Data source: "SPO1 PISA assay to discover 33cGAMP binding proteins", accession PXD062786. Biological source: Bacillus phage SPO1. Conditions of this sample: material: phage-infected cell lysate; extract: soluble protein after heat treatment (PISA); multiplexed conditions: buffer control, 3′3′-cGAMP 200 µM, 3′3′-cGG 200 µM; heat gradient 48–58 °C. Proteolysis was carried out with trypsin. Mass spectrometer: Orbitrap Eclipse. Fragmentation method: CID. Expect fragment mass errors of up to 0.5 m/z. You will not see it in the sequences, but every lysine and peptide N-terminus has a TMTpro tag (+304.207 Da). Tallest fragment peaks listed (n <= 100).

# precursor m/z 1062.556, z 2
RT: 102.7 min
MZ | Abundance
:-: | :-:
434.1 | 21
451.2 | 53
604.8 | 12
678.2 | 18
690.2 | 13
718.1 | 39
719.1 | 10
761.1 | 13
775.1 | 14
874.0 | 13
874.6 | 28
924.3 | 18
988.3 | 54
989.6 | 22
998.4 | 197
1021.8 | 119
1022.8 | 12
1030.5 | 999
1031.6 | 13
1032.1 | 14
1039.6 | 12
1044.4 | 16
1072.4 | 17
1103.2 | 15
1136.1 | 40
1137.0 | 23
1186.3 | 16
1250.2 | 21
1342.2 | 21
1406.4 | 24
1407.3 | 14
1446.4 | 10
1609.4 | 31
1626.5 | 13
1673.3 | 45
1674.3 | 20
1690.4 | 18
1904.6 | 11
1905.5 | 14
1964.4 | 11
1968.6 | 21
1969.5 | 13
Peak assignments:
451.2: y1 +K
678.2: y3 +NI
988.3: y5 +YM[+15.9949]
1250.2: y7 +M[+15.9949]D
1406.4: y9 +GV
718.1: b4
1136.1: b8
1446.4: b10 +YM[+15.9949]
1673.3: b12 +NI
719.1: b4 isotope
1137.0: b8 isotope
1407.3: y9 isotope
1674.3: b12 isotope
ID: EGNIGVM[+15.9949]DYM[+15.9949]NIK, 0.90
Matched intensity: 18% | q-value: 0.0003 | Precursor neutral mass: 2123.097 Da | Stretches of unproven order: E1-I4, G5-V6, M7-D8, Y9-M10, N11-I12